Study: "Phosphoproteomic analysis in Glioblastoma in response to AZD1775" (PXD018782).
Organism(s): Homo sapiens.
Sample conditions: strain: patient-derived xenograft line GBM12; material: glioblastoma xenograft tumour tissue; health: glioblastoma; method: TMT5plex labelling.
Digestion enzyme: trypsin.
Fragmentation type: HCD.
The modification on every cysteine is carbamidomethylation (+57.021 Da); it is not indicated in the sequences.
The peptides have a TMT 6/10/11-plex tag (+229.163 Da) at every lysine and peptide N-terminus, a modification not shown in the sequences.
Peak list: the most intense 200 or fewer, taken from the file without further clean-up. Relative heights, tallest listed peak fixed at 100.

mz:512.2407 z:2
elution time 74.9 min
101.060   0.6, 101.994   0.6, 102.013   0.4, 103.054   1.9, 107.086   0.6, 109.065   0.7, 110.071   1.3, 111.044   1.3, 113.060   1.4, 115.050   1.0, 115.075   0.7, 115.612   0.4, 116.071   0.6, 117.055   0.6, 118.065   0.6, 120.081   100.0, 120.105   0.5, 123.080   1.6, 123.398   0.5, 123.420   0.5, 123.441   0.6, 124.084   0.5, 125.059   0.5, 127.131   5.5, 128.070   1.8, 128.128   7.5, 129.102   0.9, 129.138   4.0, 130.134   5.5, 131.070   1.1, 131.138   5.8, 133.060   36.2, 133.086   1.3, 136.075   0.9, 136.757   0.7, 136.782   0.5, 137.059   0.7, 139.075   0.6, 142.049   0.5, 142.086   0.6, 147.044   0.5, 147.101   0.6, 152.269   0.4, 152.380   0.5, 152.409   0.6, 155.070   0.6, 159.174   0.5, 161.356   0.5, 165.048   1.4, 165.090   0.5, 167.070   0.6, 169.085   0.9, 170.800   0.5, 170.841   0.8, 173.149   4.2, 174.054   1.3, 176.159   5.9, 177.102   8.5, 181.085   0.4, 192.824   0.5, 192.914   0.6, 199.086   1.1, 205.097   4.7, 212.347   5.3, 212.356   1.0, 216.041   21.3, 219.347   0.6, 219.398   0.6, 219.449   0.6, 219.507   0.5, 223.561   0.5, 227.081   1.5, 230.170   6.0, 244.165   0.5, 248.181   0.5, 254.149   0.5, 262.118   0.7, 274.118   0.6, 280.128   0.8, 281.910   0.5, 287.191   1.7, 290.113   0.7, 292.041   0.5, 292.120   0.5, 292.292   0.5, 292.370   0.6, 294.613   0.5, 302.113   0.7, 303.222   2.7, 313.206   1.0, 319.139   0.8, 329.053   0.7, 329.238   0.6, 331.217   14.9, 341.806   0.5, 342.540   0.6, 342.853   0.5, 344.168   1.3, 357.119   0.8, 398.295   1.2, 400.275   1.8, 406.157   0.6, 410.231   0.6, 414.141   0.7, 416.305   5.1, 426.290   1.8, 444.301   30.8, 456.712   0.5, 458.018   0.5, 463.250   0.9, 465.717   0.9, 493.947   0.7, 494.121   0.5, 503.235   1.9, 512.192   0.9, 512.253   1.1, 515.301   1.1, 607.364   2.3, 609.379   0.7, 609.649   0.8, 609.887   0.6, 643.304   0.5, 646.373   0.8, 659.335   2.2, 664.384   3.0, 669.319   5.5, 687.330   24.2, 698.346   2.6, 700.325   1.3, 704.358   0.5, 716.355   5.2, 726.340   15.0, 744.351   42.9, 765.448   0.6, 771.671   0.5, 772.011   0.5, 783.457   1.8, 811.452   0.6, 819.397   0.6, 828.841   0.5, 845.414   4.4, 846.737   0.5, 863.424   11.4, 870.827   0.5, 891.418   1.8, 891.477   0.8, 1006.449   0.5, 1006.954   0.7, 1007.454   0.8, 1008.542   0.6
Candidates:
1) TLY(ph)GFGG, probability 0.99
Theoretical neutral mass: 1022.4677 Da
Matched intensity: 78%
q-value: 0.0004
Marked peaks: y2-H2O = 115.050, F immonium = 120.081, reporter ion = 127.131, reporter ion = 128.128, reporter ion = 129.138, reporter ion = 130.134, reporter ion = 131.138, y2 = 133.060, Y immonium = 136.075, int(GF-CO) = 177.102, int(GF) = 205.097, Y(ph) immonium = 216.041, tag ion = 230.170, y3-H2O = 262.118, y3 = 280.128, a1 = 303.222, y4-H2O = 319.139, b1 = 331.217, int(LY(ph)) = 357.119, int(LY(ph)G) = 414.141, a2 = 416.305, b2-H2O = 426.290, b2 = 444.301, prec-H3PO4++ = 463.250, prec-H2O++ = 503.235, a3 = 659.335, b3-H2O = 669.319, b3 = 687.330, a4 = 716.355, b4-H2O = 726.340, b4 = 744.351, a5 = 863.424, b5 = 891.418